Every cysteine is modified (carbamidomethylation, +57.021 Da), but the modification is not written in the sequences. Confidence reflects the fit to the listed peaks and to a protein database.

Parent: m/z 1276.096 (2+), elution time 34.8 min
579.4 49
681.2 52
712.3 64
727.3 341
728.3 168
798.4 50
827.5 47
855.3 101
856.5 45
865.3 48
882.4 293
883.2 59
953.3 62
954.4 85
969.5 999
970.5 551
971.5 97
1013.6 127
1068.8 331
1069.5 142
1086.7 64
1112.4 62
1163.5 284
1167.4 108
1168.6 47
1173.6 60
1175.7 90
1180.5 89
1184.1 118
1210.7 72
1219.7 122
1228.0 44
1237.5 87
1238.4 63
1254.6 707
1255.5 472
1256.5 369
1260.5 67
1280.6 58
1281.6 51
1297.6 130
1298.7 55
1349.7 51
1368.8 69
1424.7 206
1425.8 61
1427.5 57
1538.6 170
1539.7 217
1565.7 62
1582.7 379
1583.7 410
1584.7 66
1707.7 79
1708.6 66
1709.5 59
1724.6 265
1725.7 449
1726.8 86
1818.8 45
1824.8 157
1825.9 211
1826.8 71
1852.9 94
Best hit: GETGAP[+15.9949]GLKGENGLP[+15.9949]GDNGAP[+15.9949]GPMGPR
Conf.: unlikely
Neutral mass: 2550.177 Da
Annotation:
- y(10), 969.5
- y(13), 1254.6
- y(10) isotope, 970.5
- y(13) isotope, 1255.5
- b(17) isotope, 1583.7
- b(17), 1582.7
- y(7), 727.3
- y(22)^2, 1068.8
- y(18), 1724.6
- b(20) isotope, 1825.9
- y(15), 1424.7
- y(16), 1538.6
- y(7) isotope, 728.3
- b(20), 1824.8
- b(14), 1297.6
- b(11), 1013.6
- b(13)-NH3, 1167.4
- y(9), 855.3
- y(19), 1852.9
- y(13)-NH3, 1237.5
- y(18)-NH3, 1707.7
- y(18)-NH3 isotope, 1708.6
- y(13)-NH3 isotope, 1238.4
- b(17)-NH3, 1565.7
- y(15) isotope, 1425.8
- b(14)-NH3, 1280.6
- b(14) isotope, 1298.7
- b(8)-H2O, 681.2
- y(14)-H2O, 1349.7
- b(14)-NH3 isotope, 1281.6
- y(8), 798.4
- b(9), 827.5

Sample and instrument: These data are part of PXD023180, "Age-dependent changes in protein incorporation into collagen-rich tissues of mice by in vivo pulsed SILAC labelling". Sample origin: Mus musculus. Sample details: treatment: pulsed SILAC heavy lysine diet. Peptides were generated by digestion with trypsin. For these spectra the fragmentation method was CID. The fragment scans are low resolution (about ±0.5 m/z).